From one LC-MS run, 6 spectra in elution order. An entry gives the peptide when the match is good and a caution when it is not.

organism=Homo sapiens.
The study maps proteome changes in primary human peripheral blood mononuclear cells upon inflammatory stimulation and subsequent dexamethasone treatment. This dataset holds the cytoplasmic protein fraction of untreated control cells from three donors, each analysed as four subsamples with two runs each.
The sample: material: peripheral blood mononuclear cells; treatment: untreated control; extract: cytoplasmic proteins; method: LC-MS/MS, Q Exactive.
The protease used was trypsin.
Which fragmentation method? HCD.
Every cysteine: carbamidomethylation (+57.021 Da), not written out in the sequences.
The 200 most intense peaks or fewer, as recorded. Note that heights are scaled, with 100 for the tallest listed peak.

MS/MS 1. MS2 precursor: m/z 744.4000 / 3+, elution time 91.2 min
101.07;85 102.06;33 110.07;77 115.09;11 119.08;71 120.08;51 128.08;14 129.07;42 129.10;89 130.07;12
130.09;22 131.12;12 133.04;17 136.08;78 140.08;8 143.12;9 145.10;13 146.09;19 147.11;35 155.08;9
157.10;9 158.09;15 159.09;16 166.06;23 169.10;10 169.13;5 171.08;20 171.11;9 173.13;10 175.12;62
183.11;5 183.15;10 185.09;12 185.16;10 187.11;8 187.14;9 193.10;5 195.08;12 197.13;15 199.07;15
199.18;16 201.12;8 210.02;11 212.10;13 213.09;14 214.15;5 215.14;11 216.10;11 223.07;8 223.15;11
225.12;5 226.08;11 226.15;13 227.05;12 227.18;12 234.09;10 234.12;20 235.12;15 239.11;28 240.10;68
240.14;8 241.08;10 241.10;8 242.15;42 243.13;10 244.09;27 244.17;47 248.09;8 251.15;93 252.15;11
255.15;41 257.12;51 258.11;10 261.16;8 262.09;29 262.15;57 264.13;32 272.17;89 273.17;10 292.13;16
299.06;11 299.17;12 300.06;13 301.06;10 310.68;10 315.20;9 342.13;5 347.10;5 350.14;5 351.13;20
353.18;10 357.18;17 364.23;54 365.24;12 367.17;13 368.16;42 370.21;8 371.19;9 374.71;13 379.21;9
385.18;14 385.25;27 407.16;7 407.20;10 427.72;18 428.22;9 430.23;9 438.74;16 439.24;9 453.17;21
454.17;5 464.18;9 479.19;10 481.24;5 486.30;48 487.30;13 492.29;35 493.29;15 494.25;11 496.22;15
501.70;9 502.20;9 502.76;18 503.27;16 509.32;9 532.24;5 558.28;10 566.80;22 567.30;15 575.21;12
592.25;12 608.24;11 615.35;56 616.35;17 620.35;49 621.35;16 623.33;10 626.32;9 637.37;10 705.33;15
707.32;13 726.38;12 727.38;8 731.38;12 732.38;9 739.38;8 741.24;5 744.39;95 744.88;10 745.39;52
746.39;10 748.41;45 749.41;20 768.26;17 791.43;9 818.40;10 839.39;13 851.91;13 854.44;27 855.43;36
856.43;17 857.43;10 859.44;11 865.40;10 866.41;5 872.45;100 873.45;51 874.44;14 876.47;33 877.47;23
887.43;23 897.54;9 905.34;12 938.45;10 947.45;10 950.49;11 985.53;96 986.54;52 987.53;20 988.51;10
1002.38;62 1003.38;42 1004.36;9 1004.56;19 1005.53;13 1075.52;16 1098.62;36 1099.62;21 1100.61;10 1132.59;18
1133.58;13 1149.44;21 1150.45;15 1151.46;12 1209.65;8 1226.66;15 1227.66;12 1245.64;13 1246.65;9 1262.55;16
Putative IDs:
  IHLQQQQQQLLQEETLPR via the M+1 peak [85%]
  anything else [15%]
Assignments: immonium Q at 101.07 | immonium E at 102.06 | immonium H at 110.07 | y1-NH3 at 158.09 | y1 at 175.12 | internal TL-CO at 187.14 | internal TL-H2O at 197.13 | internal LL-CO at 199.18 | internal LQ-CO at 214.15 | internal TL at 215.14 | a2 at 223.15 | internal LL at 227.18 | internal QE-H2O at 240.10 | internal QE-H2O isotope at 241.10 | internal LQ at 242.15 | b2 at 251.15 | b2 isotope at 252.15 | y2-NH3 at 255.15 | internal QQ at 257.12 | internal QE at 258.11 | y2 at 272.17 | y2 isotope at 273.17 | y5-H2O++ at 299.17 | b5++ at 310.68 | internal LQE-H2O at 353.18 | b3 at 364.23 | b3 isotope at 365.24 | internal LQQ at 370.21 | internal LQE at 371.19 | b6++ at 374.71 | internal HLQ at 379.21 | internal QQQ at 385.18 | y3 at 385.25 | y7-H2O++ at 427.72 | y7-H2O++ isotope at 428.22 | b7-NH3++ at 430.23 | b7++ at 438.74 | b7++ isotope at 439.24 | y4 at 486.30 | b4 at 492.29 | b4 isotope at 493.29 | b8-NH3++ at 494.25 | b8++ at 502.76 | b8++ isotope at 503.27 | b9-NH3++ at 558.28 | b9++ at 566.80 | b9++ isotope at 567.30 | y5 at 615.35 | y5 isotope at 616.35 | b5 at 620.35 | b5 isotope at 621.35 | b10++ at 623.33 | y6-H2O at 726.38 | y6-H2O isotope at 727.38 | b6-NH3 at 731.38 | b6-NH3 isotope at 732.38 | b6 at 748.41 | b6 isotope at 749.41 | y7-H2O at 854.44 | b7-NH3 at 859.44 | y7 at 872.45 | y7 isotope at 873.45 | b7 at 876.47 | b7 isotope at 877.47 | y8 at 985.53 | y8 isotope at 986.54 | y9 at 1098.62 | y9 isotope at 1099.62 | b9 at 1132.59 | y10-NH3 at 1209.65

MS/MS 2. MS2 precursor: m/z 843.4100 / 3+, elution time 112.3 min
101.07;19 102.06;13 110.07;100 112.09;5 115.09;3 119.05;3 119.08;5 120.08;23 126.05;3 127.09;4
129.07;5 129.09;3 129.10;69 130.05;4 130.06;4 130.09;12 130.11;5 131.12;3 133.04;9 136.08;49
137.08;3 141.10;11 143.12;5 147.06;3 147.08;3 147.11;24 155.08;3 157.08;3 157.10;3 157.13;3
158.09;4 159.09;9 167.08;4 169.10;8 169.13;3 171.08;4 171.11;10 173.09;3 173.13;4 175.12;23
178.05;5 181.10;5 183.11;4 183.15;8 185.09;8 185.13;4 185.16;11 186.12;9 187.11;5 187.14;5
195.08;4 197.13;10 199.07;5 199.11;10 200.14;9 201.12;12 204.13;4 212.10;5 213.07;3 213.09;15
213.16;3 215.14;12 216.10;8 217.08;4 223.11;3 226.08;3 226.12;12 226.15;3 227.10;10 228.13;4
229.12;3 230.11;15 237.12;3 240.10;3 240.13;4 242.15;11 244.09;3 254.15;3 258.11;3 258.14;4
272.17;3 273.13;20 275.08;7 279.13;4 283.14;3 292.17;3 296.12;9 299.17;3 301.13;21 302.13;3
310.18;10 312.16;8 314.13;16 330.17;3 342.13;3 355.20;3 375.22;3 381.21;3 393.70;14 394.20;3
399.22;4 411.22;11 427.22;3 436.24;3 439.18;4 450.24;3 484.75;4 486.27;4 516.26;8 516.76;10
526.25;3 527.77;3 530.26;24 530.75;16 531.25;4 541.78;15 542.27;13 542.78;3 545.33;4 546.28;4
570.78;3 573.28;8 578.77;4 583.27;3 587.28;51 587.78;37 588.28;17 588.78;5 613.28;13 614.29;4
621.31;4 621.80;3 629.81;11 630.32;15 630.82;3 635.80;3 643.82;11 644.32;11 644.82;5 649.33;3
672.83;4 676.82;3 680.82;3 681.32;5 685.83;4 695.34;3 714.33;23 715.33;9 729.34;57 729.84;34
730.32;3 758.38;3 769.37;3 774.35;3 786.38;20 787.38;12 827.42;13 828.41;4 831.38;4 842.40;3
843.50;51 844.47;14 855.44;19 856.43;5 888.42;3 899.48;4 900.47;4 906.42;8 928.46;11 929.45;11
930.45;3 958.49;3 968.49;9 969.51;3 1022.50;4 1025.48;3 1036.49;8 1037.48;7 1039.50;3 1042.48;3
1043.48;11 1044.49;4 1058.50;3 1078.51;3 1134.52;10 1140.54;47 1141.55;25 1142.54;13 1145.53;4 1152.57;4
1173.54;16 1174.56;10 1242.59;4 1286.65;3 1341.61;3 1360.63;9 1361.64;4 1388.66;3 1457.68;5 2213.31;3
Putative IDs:
  HYSRLEICNLTPDTLTSDTYK via the M+1 peak [90%]
Assignments: immonium E at 102.06 | immonium H at 110.07 | immonium R-NH3 at 112.09 | y1-H2O at 129.10 | y1-NH3 at 130.09 | immonium C(cam) at 133.04 | immonium Y at 136.08 | immonium Y isotope at 137.08 | y2-NH3++ at 147.08 | y1 at 147.11 | internal TP-CO at 171.11 | internal TP-H2O at 181.10 | internal PD-CO at 185.09 | internal LT-CO at 187.14 | internal LT-H2O at 197.13 | internal DT-H2O at 199.07 | internal TP at 199.11 | internal NL-CO at 200.14 | internal PD at 213.09 | internal LT at 215.14 | internal DT at 217.08 | internal NL at 228.13 | a2 at 273.13 | internal CN at 275.08 | y2-H2O at 292.17 | internal TPD-H2O at 296.12 | b2 at 301.13 | y2 at 310.18 | internal DTL-H2O at 312.16 | internal TPD at 314.13 | internal DTL at 330.17 | b6++ at 393.70 | b6++ isotope at 394.20 | y3 at 411.22 | internal LTPD at 427.22 | b7++ at 450.24 | internal SRLE at 486.27 | y4 at 526.25 | b8++ at 530.26 | b8++ isotope at 530.75 | b8++ 2nd isotope at 531.25 | y10++ at 570.78 | b9-NH3++ at 578.77 | b9++ at 587.28 | b9++ isotope at 587.78 | b9++ 2nd isotope at 588.28 | b9++ 3rd isotope at 588.78 | y5 at 613.28 | y5 isotope at 614.29 | y11++ at 621.31 | b10++ at 643.82 | b10++ isotope at 644.32 | b10++ 2nd isotope at 644.82 | b11-NH3++ at 685.83 | y6 at 714.33 | y6 isotope at 715.33 | b6-NH3 at 769.37 | b6 at 786.38 | y7 at 827.42 | b7 at 899.48 | y8 at 928.46 | y9-H2O at 1025.48 | b8-NH3 at 1042.48 | y9 at 1043.48 | y9 isotope at 1044.49 | y10 at 1140.54 | y10 isotope at 1141.55 | y10 2nd isotope at 1142.54 | b9 at 1173.54 | b10 at 1286.65

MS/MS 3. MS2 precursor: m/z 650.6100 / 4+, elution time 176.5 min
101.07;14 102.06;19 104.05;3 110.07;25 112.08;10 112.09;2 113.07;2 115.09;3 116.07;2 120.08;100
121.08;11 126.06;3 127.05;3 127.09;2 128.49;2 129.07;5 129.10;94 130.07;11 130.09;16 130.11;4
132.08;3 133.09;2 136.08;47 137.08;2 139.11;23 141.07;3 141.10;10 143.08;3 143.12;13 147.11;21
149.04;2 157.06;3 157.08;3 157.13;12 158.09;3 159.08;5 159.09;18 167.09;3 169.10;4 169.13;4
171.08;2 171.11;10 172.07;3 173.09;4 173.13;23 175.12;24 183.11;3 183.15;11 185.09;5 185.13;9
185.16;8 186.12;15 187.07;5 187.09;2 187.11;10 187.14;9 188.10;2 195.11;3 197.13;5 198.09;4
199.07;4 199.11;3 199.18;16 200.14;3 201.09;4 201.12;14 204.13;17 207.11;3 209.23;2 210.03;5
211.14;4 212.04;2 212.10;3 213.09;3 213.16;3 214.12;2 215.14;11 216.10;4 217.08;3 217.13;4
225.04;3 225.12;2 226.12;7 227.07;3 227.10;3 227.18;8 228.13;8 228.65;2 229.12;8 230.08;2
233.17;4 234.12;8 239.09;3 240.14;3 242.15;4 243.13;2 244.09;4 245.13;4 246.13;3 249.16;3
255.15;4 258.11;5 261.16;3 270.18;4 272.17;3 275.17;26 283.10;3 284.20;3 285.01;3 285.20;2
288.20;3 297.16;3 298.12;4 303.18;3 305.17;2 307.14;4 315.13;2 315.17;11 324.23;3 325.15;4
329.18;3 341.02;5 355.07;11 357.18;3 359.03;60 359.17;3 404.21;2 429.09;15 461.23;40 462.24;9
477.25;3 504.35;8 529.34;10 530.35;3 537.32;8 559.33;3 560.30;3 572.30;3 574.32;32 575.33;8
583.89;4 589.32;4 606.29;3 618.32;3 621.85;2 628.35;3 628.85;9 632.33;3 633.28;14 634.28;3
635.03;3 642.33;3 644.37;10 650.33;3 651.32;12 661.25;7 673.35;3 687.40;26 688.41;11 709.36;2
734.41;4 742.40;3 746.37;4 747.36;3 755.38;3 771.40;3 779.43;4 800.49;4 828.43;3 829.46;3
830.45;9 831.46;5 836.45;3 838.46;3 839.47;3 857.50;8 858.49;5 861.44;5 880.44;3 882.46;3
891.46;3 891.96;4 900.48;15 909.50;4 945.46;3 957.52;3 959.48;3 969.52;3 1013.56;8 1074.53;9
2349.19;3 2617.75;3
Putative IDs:
  GKELSGLGSALKN(deam)PFGNAGLLLGEAGK [70%]
  GKELSGLGSALKNPFGNAGLLLGEAGK via the M+1 peak [15%]
  GKELSGLGSALKNPFGN(deam)AGLLLGEAGK [15%]
Assignments (first sequence): immonium E at 102.06 | immonium F at 120.08 | immonium F isotope at 121.08 | y1-H2O at 129.10 | y1-NH3 at 130.09 | y1-H2O isotope at 130.11 | y1 at 147.11 | b2-NH3 at 169.10 | b2 at 186.12 | y2-NH3 at 187.11 | internal GSA-H2O at 198.09 | y2 at 204.13 | internal GSA at 216.10 | internal GLG at 228.13 | internal AGL at 242.15 | internal GEA at 258.11 | y3 at 275.17 | internal GLL at 284.20 | b3-H2O at 297.16 | internal GEAG at 315.13 | b3 at 315.17 | internal LGSA at 329.18 | y4 at 404.21 | y5 at 461.23 | y5 isotope at 462.24 | b6 at 572.30 | y6 at 574.32 | y6 isotope at 575.33 | b13++ at 628.85 | y7 at 687.40 | y7 isotope at 688.41 | b8 at 742.40 | b16++ at 779.43 | y8 at 800.49 | b17++ at 836.45 | y9 at 857.50 | b10-H2O at 882.46 | b19-H2O++ at 891.46 | b19-NH3++ at 891.96 | b10 at 900.48 | b11 at 1013.56

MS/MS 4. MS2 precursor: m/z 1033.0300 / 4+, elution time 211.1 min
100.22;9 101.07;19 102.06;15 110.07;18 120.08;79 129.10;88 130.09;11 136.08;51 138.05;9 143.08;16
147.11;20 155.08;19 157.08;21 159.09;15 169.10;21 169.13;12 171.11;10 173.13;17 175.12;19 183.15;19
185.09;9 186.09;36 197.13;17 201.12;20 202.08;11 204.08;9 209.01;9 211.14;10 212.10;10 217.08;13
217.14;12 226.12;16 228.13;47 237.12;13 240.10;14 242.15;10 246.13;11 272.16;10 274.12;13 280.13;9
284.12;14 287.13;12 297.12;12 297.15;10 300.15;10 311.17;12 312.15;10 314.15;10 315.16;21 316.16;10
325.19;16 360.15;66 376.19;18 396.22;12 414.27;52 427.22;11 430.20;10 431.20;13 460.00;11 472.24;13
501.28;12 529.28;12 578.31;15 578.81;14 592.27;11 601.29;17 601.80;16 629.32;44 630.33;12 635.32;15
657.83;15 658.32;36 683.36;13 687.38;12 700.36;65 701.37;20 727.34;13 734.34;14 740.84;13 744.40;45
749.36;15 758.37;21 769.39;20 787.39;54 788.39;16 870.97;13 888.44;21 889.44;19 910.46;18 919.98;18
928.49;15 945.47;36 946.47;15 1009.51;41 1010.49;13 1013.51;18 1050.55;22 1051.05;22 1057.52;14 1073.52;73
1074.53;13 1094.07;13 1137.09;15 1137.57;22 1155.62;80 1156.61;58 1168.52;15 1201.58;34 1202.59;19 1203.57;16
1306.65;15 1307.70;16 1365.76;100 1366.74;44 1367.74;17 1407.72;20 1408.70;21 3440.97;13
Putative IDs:
  RLETEASTGQQLNSLNLSSPFDLN(deam)FPLPGEKGPACLVK [99%]
Assignments: immonium Q at 101.07 | immonium E at 102.06 | immonium F at 120.08 | y1-H2O at 129.10 | y1-NH3 at 130.09 | y1 at 147.11 | internal PG at 155.08 | internal PA at 169.10 | internal SL-CO at 173.13 | internal PL-CO at 183.15 | internal SP at 185.09 | internal GQ at 186.09 | internal SL at 201.12 | internal NS at 202.08 | internal PL at 211.14 | internal GPA at 226.12 | internal LN at 228.13 | internal QL at 242.15 | internal CL-CO at 246.13 | internal CL at 274.12 | internal PGE at 284.12 | internal TGQ at 287.13 | internal GQQ at 314.15 | b5++ at 315.16 | internal PFD at 360.15 | internal FDL at 376.19 | y9++ at 501.28 | y11++ at 578.31 | b11++ at 601.29 | b11++ isotope at 601.80 | b5 at 629.32 | b5 isotope at 630.33 | b12++ at 657.83 | y6 at 687.38 | b6 at 700.36 | b6 isotope at 701.37 | y7 at 744.40 | b14-H2O++ at 749.36 | b14++ at 758.37 | b7-H2O at 769.39 | b7 at 787.39 | b7 isotope at 788.39 | y16++ at 870.97 | b8 at 888.44 | b8 isotope at 889.44 | b17-NH3++ at 919.98 | b17++ at 928.49 | b9 at 945.47 | b9 isotope at 946.47 | y19++ at 1050.55 | y19++ isotope at 1051.05 | b10 at 1073.52 | b10 isotope at 1074.53 | y20++ at 1094.07 | b21++ at 1137.57 | y11 at 1155.62 | b11 at 1201.58 | b11 isotope at 1202.59 | y24++ at 1307.70 | y13 at 1365.76

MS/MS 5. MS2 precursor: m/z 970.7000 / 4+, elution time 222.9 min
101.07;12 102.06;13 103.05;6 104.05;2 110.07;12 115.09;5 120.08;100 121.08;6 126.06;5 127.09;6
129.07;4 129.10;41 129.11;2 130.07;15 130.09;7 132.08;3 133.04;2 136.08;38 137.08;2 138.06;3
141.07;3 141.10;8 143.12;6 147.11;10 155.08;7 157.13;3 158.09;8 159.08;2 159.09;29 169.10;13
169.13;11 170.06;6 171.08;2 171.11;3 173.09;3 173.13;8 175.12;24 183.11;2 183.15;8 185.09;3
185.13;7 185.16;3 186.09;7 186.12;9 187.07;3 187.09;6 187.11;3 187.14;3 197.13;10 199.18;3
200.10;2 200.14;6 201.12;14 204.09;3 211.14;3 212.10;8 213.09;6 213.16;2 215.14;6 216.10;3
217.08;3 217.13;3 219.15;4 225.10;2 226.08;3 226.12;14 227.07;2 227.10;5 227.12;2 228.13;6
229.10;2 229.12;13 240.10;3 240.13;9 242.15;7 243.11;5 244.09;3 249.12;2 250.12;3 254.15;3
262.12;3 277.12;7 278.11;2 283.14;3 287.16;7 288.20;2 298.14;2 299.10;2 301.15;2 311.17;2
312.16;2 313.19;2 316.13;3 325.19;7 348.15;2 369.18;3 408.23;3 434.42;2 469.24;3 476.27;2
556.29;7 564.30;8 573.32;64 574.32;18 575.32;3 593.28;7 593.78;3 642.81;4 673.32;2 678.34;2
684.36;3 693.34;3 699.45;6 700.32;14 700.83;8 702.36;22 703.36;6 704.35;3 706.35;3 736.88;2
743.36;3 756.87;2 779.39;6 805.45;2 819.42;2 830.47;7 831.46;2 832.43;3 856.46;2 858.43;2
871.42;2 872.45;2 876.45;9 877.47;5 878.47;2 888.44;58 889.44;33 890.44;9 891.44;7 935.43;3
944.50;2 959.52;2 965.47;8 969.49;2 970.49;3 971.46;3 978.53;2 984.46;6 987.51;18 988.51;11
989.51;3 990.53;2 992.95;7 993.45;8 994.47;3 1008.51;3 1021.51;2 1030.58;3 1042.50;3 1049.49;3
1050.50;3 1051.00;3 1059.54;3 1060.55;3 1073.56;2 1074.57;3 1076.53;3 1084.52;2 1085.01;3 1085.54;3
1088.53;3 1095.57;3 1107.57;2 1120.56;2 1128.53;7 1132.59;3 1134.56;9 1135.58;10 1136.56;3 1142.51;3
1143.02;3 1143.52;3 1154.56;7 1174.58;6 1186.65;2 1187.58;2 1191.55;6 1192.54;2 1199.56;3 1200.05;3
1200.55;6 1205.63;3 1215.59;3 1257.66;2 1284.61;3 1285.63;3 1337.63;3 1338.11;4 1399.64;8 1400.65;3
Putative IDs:
  ARHAQGGTWYGVDINNEDIADN(deam)FEAFVWEPAMVR [80%]
  anything else [20%]
Assignments: immonium Q at 101.07 | immonium E at 102.06 | immonium M at 104.05 | immonium H at 110.07 | immonium F at 120.08 | immonium F isotope at 121.08 | immonium R at 129.11 | immonium Y at 136.08 | immonium Y isotope at 137.08 | internal GT-H2O at 141.07 | internal PA-CO at 141.10 | internal IA-CO at 157.13 | y1-NH3 at 158.09 | internal GT at 159.08 | immonium W at 159.09 | internal PA at 169.10 | y1 at 175.12 | internal IA at 185.13 | internal QG at 186.09 | internal AD at 187.07 | internal AQ at 200.10 | internal IN-CO at 200.14 | internal DI-CO at 201.12 | internal NE-H2O at 226.08 | internal EP at 227.10 | internal IN at 228.13 | internal DI at 229.12 | internal QGG at 243.11 | internal NE at 244.09 | internal FE-CO at 249.12 | internal FE at 277.12 | y5++ at 287.16 | internal WE at 316.13 | internal FEA at 348.15 | y4 at 476.27 | y5-NH3 at 556.29 | b5 at 564.30 | y5 at 573.32 | y5 isotope at 574.32 | y5 2nd isotope at 575.32 | b11++ at 593.28 | b11++ isotope at 593.78 | b12++ at 642.81 | b7 at 678.34 | y6-H2O at 684.36 | b13++ at 700.32 | b13++ isotope at 700.83 | y6 at 702.36 | y6 isotope at 703.36 | b14++ at 756.87 | b8 at 779.39 | y7-NH3 at 871.42 | y7 at 888.44 | y7 isotope at 889.44 | y7 2nd isotope at 890.44 | y7 3rd isotope at 891.44 | b17++ at 935.43 | b9 at 965.47 | y8 at 987.51 | y8 isotope at 988.51 | y8 2nd isotope at 989.51 | b18++ at 992.95 | b18++ isotope at 993.45 | b19++ at 1049.49 | b20++ at 1085.01 | b10 at 1128.53 | y9 at 1134.56 | b21++ at 1142.51 | b21++ isotope at 1143.02 | b21++ 2nd isotope at 1143.52 | y10-H2O at 1187.58 | y10 at 1205.63 | b12 at 1284.61 | b12 isotope at 1285.63 | b24++ at 1338.11 | b13 at 1399.64 | b13 isotope at 1400.65

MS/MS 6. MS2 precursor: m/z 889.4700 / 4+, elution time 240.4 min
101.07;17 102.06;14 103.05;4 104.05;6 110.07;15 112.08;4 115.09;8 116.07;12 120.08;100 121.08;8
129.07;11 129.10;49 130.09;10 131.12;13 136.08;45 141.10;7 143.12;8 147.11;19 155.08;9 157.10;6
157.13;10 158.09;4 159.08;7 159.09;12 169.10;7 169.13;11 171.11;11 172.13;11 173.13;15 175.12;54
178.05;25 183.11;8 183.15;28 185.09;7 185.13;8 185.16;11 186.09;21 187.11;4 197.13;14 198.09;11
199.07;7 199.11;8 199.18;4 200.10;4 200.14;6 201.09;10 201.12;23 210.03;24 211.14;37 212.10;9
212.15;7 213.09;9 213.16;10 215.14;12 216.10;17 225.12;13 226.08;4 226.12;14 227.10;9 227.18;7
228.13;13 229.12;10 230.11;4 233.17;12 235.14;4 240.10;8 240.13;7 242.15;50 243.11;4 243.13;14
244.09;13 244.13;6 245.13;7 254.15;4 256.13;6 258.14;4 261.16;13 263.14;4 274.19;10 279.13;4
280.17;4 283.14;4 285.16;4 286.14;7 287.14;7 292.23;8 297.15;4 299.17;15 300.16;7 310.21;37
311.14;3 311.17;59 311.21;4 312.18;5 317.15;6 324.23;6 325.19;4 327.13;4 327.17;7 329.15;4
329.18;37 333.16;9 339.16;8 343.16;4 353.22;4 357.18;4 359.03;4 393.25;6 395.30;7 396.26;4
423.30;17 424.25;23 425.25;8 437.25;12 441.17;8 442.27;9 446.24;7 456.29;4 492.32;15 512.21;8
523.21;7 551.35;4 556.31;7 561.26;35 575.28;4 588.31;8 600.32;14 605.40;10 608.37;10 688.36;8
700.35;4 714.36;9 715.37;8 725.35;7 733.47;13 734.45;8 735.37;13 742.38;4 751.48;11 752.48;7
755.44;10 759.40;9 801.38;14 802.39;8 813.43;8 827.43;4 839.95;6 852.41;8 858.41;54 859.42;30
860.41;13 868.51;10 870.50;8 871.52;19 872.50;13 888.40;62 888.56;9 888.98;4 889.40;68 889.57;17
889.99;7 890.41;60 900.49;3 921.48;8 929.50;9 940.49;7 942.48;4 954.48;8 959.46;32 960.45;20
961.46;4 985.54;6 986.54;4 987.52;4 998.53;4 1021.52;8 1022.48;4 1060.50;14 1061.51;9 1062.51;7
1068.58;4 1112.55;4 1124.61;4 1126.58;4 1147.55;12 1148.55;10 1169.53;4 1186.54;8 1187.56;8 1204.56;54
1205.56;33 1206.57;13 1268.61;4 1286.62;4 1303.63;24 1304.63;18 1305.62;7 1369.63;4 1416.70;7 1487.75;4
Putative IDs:
  IQSIPLVIGQFLEAVDQNTAIVGSTTGSNYYVR via the M+1 peak [85%]
  anything else [15%]
Assignments: immonium Q at 101.07 | immonium E at 102.06 | immonium F at 120.08 | immonium F isotope at 121.08 | internal VG-CO at 129.10 | immonium Y at 136.08 | internal IG-CO at 143.12 | internal VG at 157.10 | internal AI-CO at 157.13 | y1-NH3 at 158.09 | internal TG at 159.08 | internal IG at 171.11 | internal SI-CO at 173.13 | y1 at 175.12 | internal SI-H2O at 183.11 | internal IP-CO at 183.15 | internal AI at 185.13 | internal LV-CO at 185.16 | internal GQ at 186.09 | internal QS-H2O at 198.09 | internal EA at 201.09 | internal SI at 201.12 | internal IP at 211.14 | internal IP isotope at 212.15 | internal LV at 213.16 | internal LE-CO at 215.14 | internal QS at 216.10 | b2-NH3 at 225.12 | internal VGS-H2O at 226.12 | internal FL-CO at 233.17 | internal YV-CO at 235.14 | b2 at 242.15 | internal QN at 243.11 | internal LE at 243.13 | internal DQ at 244.09 | internal VGS at 244.13 | internal FL at 261.16 | internal YV at 263.14 | y2 at 274.19 | internal AVD at 286.14 | internal NTA at 287.14 | internal IGQ at 299.17 | internal EAV at 300.16 | internal PLV at 310.21 | b3-H2O at 311.17 | internal IPL at 324.23 | b3 at 329.18 | internal GQF at 333.16 | internal VDQ at 343.16 | internal IPLV at 423.30 | b4-H2O at 424.25 | y3 at 437.25 | internal NYY at 441.17 | b4 at 442.27 | internal IGQF at 446.24 | y4 at 600.32 | internal PLVIGQ at 608.37 | y13-NH3++ at 700.35 | y5 at 714.36 | y5 isotope at 715.37 | b7-H2O at 733.47 | b7-NH3 at 734.45 | y14-H2O++ at 735.37 | b7 at 751.48 | y6 at 801.38 | y7 at 858.41 | y7 isotope at 859.42 | y8 at 959.46 | y8 isotope at 960.45 | y8 2nd isotope at 961.46 | y9 at 1060.50 | y9 isotope at 1061.51 | y9 2nd isotope at 1062.51 | y10 at 1147.55 | y10 isotope at 1148.55 | y11-H2O at 1186.54 | y11 at 1204.56 | y11 isotope at 1205.56 | y11 2nd isotope at 1206.57 | y12-NH3 at 1286.62 | y12 at 1303.63 | y12 isotope at 1304.63 | y13 at 1416.70 | y14 at 1487.75